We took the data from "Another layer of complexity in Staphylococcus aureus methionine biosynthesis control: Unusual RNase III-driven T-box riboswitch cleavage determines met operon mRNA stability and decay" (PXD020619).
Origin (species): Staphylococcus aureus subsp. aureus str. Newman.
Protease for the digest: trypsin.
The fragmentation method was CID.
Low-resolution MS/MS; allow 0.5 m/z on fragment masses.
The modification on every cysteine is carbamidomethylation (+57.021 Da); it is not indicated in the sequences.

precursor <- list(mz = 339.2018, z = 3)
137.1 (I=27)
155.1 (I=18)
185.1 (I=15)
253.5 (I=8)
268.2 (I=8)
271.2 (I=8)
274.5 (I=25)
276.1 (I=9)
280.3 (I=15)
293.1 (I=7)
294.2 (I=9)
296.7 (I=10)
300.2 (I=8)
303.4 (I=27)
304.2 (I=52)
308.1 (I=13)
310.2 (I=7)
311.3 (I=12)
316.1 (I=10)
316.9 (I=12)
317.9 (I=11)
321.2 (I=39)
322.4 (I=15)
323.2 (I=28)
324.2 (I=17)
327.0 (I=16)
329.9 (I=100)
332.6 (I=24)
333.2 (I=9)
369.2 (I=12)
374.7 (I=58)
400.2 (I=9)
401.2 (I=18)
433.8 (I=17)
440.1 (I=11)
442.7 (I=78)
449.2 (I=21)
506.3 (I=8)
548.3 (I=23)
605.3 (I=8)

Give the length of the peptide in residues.
A total of 8 residues.

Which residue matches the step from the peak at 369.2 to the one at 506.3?
Taking the difference yields 137.1, in agreement with histidine (H), residue mass 137.1.

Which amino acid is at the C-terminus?
Residue: lysine (K).

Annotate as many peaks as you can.
y7^2 (442.7); y6^2 (374.7); y1 (155.1); y3 (369.2); y4 (506.3); y4^2 (253.5); b2 (268.2)

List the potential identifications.
MK[Label:13C(6)15N(2)]LEHITK[Label:13C(6)15N(2)], probability 98%

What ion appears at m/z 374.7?
m/z 374.7: y6^2, the last 6 residues (LEHITK), charge 2+.